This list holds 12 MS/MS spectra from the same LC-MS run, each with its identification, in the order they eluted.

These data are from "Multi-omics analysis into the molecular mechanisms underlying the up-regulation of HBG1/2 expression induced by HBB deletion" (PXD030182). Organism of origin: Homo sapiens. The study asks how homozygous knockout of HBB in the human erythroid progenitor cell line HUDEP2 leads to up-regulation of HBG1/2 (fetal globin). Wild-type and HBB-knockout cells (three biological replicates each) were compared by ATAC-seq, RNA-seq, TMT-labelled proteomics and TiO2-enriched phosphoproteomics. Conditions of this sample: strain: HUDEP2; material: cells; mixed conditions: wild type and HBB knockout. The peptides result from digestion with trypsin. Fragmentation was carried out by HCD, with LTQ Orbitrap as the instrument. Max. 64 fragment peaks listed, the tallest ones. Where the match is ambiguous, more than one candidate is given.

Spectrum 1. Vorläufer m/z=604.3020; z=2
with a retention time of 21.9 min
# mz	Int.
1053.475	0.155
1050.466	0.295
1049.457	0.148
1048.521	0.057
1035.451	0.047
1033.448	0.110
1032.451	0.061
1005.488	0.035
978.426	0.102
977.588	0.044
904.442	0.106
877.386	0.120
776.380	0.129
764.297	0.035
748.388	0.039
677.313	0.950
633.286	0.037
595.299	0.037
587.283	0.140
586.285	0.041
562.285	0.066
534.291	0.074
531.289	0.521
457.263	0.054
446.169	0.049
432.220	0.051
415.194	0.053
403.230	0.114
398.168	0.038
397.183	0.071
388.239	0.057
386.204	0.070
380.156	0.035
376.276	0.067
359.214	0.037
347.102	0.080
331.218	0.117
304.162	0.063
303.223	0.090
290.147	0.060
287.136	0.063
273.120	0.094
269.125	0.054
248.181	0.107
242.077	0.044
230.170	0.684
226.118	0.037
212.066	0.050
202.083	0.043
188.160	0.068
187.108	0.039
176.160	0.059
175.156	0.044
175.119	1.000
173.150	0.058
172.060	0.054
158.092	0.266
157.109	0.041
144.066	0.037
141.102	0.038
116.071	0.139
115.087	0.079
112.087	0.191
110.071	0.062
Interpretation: [+229.1629]-TGC[+71.0371]DVQER
Reliability: 90%
Ions assigned:
  112.09 immonium R-NH3
  157.11 y1-H2O
  158.09 y1-NH3
  175.12 y1
  230.17 cleaved tag
  287.14 y2-NH3
  303.22 a1
  304.16 y2
  331.22 b1
  347.10 internal-GC[+71.0371]D
  388.24 b2
  415.19 y3-NH3
  432.22 y3
  446.17 internal-GC[+71.0371]DV
  531.29 y4
  534.29 a3
  562.29 b3
  595.30 precursor-H2O^2
  677.31 b4
  748.39 a5
  776.38 b5
  877.39 y7
  904.44 b6

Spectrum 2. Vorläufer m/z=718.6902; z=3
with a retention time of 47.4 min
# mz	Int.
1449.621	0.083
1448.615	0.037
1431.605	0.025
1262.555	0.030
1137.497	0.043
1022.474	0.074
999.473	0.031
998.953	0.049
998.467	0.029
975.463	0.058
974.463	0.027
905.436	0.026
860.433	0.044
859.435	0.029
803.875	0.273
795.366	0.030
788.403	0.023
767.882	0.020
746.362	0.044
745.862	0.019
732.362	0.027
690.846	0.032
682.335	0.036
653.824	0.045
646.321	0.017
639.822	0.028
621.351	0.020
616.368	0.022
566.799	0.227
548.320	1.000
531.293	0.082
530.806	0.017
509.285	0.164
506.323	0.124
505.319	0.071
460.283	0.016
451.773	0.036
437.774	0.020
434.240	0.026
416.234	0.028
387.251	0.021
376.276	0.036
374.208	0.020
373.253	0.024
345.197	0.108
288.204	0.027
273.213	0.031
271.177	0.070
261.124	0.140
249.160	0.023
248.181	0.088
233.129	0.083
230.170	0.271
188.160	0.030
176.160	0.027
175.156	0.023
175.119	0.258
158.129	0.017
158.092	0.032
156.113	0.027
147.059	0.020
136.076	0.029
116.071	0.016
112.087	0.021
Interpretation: [+229.1629]-DAK[+229.1629]EDDC[+71.0371]GQDPYIR
Reliability: 90%
Ions assigned:
  112.09 immonium R-NH3
  136.08 immonium Y
  158.09 y1-NH3
  175.12 y1
  230.17 cleaved tag
  233.13 internal-PY-CO
  261.12 internal-PY
  271.18 y2-NH3
  288.20 y2
  345.20 b1
  374.21 internal-PYI
  387.25 b3^2
  416.23 b2
  434.24 y3-NH3
  451.77 b4^2
  509.29 b5^2
  531.29 y4-NH3
  548.32 y4
  566.80 b6^2
  646.32 y5-NH3
  653.82 b7^2
  682.34 b8^2
  746.36 b9^2
  795.37 b10-NH3^2
  803.88 b10^2
  905.44 y13^2
  1022.47 y8
  1137.50 y9

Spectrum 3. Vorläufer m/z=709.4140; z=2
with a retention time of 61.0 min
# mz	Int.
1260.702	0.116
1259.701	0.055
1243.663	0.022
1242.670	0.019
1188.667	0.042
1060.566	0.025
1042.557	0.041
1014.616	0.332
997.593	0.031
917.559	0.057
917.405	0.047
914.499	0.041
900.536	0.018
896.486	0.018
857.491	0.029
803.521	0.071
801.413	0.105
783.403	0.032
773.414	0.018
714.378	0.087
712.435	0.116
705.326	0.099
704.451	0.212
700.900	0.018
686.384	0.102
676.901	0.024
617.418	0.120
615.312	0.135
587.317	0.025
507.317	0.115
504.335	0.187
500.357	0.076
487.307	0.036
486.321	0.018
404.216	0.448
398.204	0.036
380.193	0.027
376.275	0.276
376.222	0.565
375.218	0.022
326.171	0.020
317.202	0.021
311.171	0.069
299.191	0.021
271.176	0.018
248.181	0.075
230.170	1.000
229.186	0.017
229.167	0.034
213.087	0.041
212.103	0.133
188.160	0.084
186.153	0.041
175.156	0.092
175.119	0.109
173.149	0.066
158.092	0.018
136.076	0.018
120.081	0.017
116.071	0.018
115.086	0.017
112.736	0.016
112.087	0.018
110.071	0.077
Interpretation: [+229.1629]-C[+71.0371]PNVSLQK[+229.1629]
Reliability: 90%
Ions assigned:
  212.10 internal-PN
  230.17 cleaved tag
  311.17 internal-PNV
  376.22 a1
  376.28 y1
  398.20 internal-PNVS
  404.22 b1
  486.32 y2-H2O
  487.31 y2-NH3
  504.34 y2
  587.32 a3
  615.31 b3
  617.42 y3
  686.38 a4
  700.90 precursor-NH3^2
  704.45 y4
  714.38 b4
  773.41 a5
  783.40 b5-H2O
  801.41 b5
  803.52 y5
  896.49 b6-H2O
  900.54 y6-NH3
  914.50 b6
  917.56 y6
  997.59 y7-NH3
  1014.62 y7
  1042.56 b7
Probably co-isolated: (+229.16)-SSEGDPDLVLR/2 at m/z 708.88, with y1 175.12, y4 500.36, b5 705.33, y6 712.44, b7 917.41

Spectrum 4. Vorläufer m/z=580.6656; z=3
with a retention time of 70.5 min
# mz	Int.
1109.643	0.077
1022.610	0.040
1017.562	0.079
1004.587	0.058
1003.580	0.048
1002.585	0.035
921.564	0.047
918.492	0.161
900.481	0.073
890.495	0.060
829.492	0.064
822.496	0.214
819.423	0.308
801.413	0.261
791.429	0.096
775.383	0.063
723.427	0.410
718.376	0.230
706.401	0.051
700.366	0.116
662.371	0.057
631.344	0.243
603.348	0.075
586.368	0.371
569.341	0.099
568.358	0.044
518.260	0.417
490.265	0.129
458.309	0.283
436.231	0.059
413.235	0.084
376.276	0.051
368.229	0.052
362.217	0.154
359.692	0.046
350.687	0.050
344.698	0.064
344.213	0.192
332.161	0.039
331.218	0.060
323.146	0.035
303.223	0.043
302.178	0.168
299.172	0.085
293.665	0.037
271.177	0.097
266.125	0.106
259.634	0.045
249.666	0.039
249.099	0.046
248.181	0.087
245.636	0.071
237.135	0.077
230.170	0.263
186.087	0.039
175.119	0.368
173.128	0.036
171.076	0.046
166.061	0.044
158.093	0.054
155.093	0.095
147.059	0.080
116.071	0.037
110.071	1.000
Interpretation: [+229.1629]-NC[+71.0371]ISTVVHQGLIR
Reliability: 90%
Ions assigned:
  110.07 immonium H
  158.09 y1-NH3
  175.12 y1
  186.09 internal-QG
  230.17 cleaved tag
  237.14 internal-VH
  266.13 internal-HQ
  271.18 y2-NH3
  299.17 internal-QGL
  323.15 internal-HQG
  344.21 b1
  362.22 y6^2
  436.23 internal-HQGL
  458.31 y4
  490.27 a2
  518.26 b2
  569.34 y5-NH3
  586.37 y5
  603.35 a3
  631.34 b3
  700.37 b4-H2O
  706.40 y6-NH3
  718.38 b4
  723.43 y6
  791.43 a5
  801.41 b5-H2O
  819.42 b5
  822.50 y7
  890.50 a6
  900.48 b6-H2O
  918.49 b6
  921.56 y8
  1017.56 b7
  1022.61 y9
  1109.64 y10

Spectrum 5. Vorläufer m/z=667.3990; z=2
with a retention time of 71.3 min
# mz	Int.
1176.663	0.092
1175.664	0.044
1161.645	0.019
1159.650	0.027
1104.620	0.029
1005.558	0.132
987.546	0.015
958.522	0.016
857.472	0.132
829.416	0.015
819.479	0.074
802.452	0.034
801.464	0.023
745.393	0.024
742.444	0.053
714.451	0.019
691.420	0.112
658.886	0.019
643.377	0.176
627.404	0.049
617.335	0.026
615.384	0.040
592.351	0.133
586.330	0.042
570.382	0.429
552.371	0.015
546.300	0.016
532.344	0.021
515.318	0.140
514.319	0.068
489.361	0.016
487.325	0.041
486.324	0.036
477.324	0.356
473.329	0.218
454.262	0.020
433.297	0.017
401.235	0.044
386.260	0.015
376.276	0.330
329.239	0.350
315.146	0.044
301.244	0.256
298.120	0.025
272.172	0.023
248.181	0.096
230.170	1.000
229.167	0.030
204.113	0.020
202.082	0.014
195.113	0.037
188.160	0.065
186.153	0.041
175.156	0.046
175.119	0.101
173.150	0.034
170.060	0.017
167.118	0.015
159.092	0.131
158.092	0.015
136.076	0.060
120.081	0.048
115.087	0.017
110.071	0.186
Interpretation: (+229.16)-VWQVDTK(+229.16)
Reliability: 99%
Ions assigned:
  159.09 immonium W
  230.17 cleaved tag
  301.24 a1
  315.15 internal-WQ
  329.24 b1
  376.28 y1
  401.24 y5-H2O^2
  477.32 y2
  487.33 a2
  515.32 b2
  592.35 y3
  615.38 a3
  643.38 b3
  658.89 precursor-NH3^2
  691.42 y4
  714.45 a4
  742.44 b4
  801.46 y5-H2O
  802.45 y5-NH3
  819.48 y5
  857.47 b5
  958.52 b6
  987.55 y6-H2O
  1005.56 y6
Probably co-isolated: (+229.16)-GNLLWYGHQDSPQVR/3 at m/z 667.02, with y1 175.12, b3 514.32, y5 586.33, b4 627.40, y7 829.42

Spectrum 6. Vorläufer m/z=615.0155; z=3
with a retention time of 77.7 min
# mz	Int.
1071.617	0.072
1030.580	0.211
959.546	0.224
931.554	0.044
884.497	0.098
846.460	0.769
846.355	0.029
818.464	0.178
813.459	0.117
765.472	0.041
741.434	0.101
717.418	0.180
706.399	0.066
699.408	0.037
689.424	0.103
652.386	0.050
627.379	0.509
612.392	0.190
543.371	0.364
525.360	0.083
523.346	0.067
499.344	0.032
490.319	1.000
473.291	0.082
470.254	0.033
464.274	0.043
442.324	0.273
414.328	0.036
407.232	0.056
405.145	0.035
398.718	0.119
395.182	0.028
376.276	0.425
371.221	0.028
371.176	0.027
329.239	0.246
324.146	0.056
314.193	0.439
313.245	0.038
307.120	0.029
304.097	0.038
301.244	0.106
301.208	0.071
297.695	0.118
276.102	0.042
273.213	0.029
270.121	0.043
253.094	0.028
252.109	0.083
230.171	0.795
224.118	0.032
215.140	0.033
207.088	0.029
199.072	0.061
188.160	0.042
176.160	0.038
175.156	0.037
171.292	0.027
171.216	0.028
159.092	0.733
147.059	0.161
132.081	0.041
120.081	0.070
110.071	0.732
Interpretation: [+229.1629]-VITC[+71.0371]EIAWHNK[+229.1629]
Reliability: 90%
Ions assigned:
  110.07 immonium H
  159.09 immonium W
  215.14 internal-IT
  230.17 cleaved tag
  252.11 internal-HN
  276.10 internal-TC[+71.0371]
  301.24 a1
  304.10 internal-C[+71.0371]E
  314.19 y3^2
  324.15 internal-WH
  329.24 b1
  376.28 y1
  395.18 internal-AWH
  398.72 y4-NH3^2
  405.15 internal-TC[+71.0371]E
  407.23 y4^2
  414.33 a2
  442.32 b2
  473.29 y2-NH3
  490.32 y2
  525.36 b3-H2O
  543.37 b3
  627.38 y3
  689.42 a4
  699.41 b4-H2O
  717.42 b4
  813.46 y4
  818.46 a5
  846.46 b5
  884.50 y5
  931.55 a6
  959.55 b6
  1030.58 b7

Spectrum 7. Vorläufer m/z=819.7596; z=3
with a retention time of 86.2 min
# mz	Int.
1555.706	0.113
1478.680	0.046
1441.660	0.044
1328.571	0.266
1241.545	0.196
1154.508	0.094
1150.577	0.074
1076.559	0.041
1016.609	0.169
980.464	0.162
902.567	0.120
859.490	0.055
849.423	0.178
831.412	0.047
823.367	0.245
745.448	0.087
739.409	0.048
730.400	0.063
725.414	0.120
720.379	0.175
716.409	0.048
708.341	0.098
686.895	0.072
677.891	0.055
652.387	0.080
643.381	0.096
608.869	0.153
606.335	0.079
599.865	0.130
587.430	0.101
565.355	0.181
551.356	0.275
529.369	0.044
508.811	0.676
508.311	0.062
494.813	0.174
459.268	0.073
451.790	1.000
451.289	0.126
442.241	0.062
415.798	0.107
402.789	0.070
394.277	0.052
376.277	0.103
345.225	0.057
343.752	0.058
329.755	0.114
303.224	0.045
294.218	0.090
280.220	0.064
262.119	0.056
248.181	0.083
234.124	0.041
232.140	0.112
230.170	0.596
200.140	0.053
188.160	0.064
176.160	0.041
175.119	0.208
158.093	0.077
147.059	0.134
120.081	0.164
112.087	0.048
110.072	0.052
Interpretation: [+229.1629]-K[+229.1629]VTDNISSC[+71.0371]MENFNLGR
Reliability: 90%
Ions assigned:
  112.09 immonium R-NH3
  120.08 immonium F
  158.09 y1-NH3
  175.12 y1
  230.17 cleaved tag
  232.14 y2
  234.12 internal-NF-CO
  262.12 internal-NF
  294.22 b1^2
  343.75 b2^2
  345.23 y3
  394.28 b3^2
  442.24 y4-NH3
  451.79 b4^2
  459.27 y4
  508.81 b5^2
  565.36 b6^2
  587.43 b1
  599.87 b7-H2O^2
  606.34 y5
  608.87 b7^2
  643.38 b8-H2O^2
  652.39 b8^2
  720.38 y6
  730.40 b9-H2O^2
  739.41 b9^2
  831.41 y7-H2O
  849.42 y7
  902.57 b4
  980.46 y8
  1016.61 b5
  1154.51 y9
  1241.55 y10
  1328.57 y11
  1441.66 y12
  1555.71 y13

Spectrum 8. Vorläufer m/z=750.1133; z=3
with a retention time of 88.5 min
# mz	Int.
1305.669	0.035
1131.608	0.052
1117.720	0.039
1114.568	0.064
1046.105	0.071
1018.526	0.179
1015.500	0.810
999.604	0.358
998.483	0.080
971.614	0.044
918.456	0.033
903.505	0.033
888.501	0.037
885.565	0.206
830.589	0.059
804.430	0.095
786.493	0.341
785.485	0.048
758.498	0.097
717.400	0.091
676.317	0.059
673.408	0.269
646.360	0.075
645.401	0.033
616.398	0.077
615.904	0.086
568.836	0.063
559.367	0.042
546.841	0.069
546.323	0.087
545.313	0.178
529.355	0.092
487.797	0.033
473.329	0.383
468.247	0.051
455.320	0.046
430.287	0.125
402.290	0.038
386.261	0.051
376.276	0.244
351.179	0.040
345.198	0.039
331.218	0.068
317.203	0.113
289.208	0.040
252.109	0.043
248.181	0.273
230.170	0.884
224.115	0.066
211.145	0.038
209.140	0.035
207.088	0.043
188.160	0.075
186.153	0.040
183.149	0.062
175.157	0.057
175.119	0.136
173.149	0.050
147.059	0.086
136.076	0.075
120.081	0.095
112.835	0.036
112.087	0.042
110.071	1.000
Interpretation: [+229.1629]-SLDTASVDLC[+71.0371]IK[+229.1629]PK[+229.1629]
Reliability: 90%
Ions assigned:
  230.17 cleaved tag
  289.21 a1
  317.20 b1
  376.28 y1
  402.29 a2
  430.29 b2
  455.32 y2-H2O
  473.33 y2
  545.31 b3
  559.37 y5^2
  615.90 y6^2
  645.40 internal-C[+71.0371]IK[+229.1629]
  646.36 b4
  717.40 b5
  804.43 b6
  830.59 y3
  888.50 b12^2
  903.51 b7
  1018.53 b8
  1117.72 y5
  1131.61 b9
  1305.67 b10
Probably co-isolated: (+229.16)-TVVSGLVNHVPLEQMQNR/3 at m/z 750.75, with y1 175.12, b3 529.36, b5 673.41, y5 676.32, b6 786.49, b7 885.57, b8 999.60, y8 1015.50, y9 1114.57

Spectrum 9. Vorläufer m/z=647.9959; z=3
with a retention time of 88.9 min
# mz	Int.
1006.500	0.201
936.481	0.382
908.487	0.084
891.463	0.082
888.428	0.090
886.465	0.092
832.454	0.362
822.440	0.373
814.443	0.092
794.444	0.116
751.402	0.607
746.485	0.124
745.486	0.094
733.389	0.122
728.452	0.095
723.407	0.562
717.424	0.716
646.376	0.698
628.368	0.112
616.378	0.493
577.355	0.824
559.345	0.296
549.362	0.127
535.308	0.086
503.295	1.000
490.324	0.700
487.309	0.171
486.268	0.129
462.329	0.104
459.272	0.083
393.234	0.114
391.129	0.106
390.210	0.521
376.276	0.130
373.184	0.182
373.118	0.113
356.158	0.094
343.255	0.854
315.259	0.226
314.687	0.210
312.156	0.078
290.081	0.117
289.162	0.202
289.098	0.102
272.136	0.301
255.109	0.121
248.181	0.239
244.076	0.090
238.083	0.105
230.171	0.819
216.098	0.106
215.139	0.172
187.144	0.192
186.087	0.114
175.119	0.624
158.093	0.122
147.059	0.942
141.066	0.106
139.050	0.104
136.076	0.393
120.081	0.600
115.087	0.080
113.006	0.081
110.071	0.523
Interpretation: [+229.1629]-LFSC[+71.0371]ANC[+71.0371]DTILTNR
Reliability: 90%
Ions assigned:
  120.08 immonium F
  158.09 y1-NH3
  175.12 y1
  186.09 internal-AN
  187.14 internal-TI-CO
  215.14 internal-TI
  216.10 internal-TN
  230.17 cleaved tag
  272.14 y2-NH3
  289.10 internal-NC[+71.0371]
  289.16 y2
  290.08 internal-C[+71.0371]D
  315.26 a1
  343.26 b1
  373.12 internal-C[+71.0371]DT-H2O
  373.18 y3-NH3
  390.21 y3
  391.13 internal-C[+71.0371]DT
  462.33 a2
  486.27 y4-NH3
  490.32 b2
  503.30 y4
  549.36 a3
  559.35 b3-H2O
  577.36 b3
  616.38 y5
  717.42 y6
  723.41 a4
  733.39 b4-H2O
  751.40 b4
  794.44 a5
  814.44 y7-H2O
  822.44 b5
  832.45 y7
  908.49 a6
  936.48 b6
  1006.50 y8

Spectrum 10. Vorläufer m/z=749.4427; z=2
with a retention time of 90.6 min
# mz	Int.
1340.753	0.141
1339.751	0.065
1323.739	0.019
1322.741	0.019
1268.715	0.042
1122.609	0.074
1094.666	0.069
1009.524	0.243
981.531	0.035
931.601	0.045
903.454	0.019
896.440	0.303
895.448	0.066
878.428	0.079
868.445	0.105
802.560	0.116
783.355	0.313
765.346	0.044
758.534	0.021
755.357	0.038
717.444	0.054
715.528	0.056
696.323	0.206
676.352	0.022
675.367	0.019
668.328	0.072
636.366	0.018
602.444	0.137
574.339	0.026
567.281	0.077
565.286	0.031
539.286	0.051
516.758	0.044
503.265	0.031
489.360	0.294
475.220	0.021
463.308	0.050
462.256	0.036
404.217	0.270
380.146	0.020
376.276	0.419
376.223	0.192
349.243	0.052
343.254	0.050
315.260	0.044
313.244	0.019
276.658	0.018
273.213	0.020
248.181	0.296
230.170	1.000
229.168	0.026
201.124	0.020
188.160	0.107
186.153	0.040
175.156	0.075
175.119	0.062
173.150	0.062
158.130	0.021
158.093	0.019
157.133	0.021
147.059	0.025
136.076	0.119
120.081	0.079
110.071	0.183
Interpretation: [+229.1629]-C[+71.0371]YESLILK[+229.1629]
Reliability: 90%
Ions assigned:
  136.08 immonium Y
  201.12 internal-SL
  230.17 cleaved tag
  376.22 a1
  376.28 y1
  380.15 internal-YES
  404.22 b1
  489.36 y2
  539.29 a2
  567.28 b2
  602.44 y3
  668.33 a3
  696.32 b3
  715.53 y4
  755.36 a4
  765.35 b4-H2O
  783.36 b4
  802.56 y5
  868.45 a5
  878.43 b5-H2O
  896.44 b5
  931.60 y6
  981.53 a6
  1009.52 b6
  1094.67 y7
  1122.61 b7

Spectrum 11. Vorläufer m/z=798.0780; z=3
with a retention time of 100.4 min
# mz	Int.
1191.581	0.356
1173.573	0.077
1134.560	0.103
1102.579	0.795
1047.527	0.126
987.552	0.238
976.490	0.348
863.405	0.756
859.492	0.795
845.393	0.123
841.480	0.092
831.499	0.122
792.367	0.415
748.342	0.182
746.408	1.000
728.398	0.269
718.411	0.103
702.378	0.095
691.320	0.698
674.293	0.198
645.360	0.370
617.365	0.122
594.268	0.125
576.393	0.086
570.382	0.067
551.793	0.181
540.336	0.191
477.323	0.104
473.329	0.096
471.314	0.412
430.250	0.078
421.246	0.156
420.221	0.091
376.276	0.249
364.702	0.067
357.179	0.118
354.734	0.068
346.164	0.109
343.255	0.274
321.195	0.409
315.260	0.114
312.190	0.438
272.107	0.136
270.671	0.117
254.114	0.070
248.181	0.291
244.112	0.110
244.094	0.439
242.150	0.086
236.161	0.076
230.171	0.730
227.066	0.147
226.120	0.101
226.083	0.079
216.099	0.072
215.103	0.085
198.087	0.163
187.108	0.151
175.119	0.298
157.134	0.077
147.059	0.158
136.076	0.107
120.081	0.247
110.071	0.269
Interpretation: [+229.1629]-IQC[+71.0371]TLQDVGSALATPC[+71.0371]SSAR
Reliability: 90%
Ions assigned:
  175.12 y1
  187.11 internal-DV-CO
  198.09 internal-GSA-H2O
  215.10 internal-DV
  216.10 internal-GSA
  230.17 cleaved tag
  242.15 internal-LQ
  244.09 internal-QD
  244.11 internal-PC[+71.0371]-CO
  272.11 internal-PC[+71.0371]
  315.26 a1
  343.26 b1
  346.16 y6^2
  357.18 internal-LQD
  420.22 y4
  471.31 b2
  594.27 y5
  617.37 a3
  645.36 b3
  674.29 y6-NH3
  691.32 y6
  718.41 a4
  728.40 b4-H2O
  746.41 b4
  792.37 y7
  831.50 a5
  841.48 b5-H2O
  845.39 y8-H2O
  859.49 b5
  863.41 y8
  976.49 y9
  987.55 b6
  1047.53 y10
  1102.58 b7
  1134.56 y11
  1173.57 y12-H2O
  1191.58 y12

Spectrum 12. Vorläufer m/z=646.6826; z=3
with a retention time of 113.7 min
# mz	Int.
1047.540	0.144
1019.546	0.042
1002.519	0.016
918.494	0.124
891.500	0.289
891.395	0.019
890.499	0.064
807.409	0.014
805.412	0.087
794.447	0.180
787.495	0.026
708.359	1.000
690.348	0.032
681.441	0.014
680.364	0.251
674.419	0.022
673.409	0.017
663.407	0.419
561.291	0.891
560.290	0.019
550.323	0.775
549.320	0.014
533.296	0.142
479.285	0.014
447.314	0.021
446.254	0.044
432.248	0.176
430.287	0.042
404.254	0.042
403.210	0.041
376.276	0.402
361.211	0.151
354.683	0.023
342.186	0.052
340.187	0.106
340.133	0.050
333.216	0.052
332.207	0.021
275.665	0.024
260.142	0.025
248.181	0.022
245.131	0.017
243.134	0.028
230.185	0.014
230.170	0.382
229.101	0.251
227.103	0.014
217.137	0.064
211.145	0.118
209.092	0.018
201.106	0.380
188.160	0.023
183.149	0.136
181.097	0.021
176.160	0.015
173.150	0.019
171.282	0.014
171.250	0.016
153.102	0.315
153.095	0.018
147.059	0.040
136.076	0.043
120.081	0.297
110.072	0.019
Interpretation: [+229.1629]-MAEFPLEPMLC[+71.0371]K[+229.1629]
Reliability: 90%
Ions assigned:
  120.08 immonium F
  183.15 internal-PL-CO
  201.11 internal-PM-CO
  209.09 internal-EP-H2O
  211.15 internal-PL
  227.10 internal-EP
  229.10 internal-PM
  230.17 cleaved tag
  243.13 internal-LE
  245.13 internal-FP
  275.67 y2^2
  332.21 y3^2
  333.22 a1
  340.19 internal-PLE
  342.19 internal-PML
  361.21 b1
  376.28 y1
  404.25 a2
  432.25 b2
  446.25 y5^2
  533.30 a3
  550.32 y2
  561.29 b3
  663.41 y3
  680.36 a4
  690.35 b4-H2O
  708.36 b4
  794.45 y4
  805.41 b5
  890.50 a6
  891.50 y5
  918.49 b6
  1019.55 a7
  1047.54 b7